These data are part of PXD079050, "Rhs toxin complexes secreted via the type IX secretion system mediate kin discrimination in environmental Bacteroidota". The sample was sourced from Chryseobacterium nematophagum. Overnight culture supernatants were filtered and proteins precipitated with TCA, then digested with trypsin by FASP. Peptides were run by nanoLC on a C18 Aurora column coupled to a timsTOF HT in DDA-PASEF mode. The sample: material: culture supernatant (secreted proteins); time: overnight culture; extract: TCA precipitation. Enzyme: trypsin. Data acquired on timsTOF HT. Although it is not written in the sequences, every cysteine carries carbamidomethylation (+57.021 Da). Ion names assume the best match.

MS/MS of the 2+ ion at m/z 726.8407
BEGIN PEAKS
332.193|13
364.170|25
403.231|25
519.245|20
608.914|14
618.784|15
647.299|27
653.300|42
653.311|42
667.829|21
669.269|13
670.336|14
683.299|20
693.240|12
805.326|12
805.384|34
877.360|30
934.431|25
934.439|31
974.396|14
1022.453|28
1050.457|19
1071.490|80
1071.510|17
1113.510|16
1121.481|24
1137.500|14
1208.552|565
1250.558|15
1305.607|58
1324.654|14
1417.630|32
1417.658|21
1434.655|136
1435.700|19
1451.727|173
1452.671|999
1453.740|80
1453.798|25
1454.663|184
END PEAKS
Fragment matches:
* 332.193 = y3+
* 403.231 = y4+
* 805.384 = y7+
* 934.431 = y8+
* 1071.490 = y9+
* 1208.552 = y10+
* 1305.607 = y11+
* 653.300 = y11++
* 519.245 = b4+
* 1050.457 = b8+
* 1121.481 = b9+
* 364.170 = b3-H2O+
* 1022.453 = a8+
* 1452.671 = precursor+
Candidates, best first:
1. FPHHECEIAQGK	99%
Explained intensity: 66% | Bond coverage: 7 of 11 | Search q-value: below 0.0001 | From protein: Cysteine--tRNA ligase (cysS, A0A3M7TCP4) | Protein positions: 248-259 | Measured neutral mass: 1451.667 Da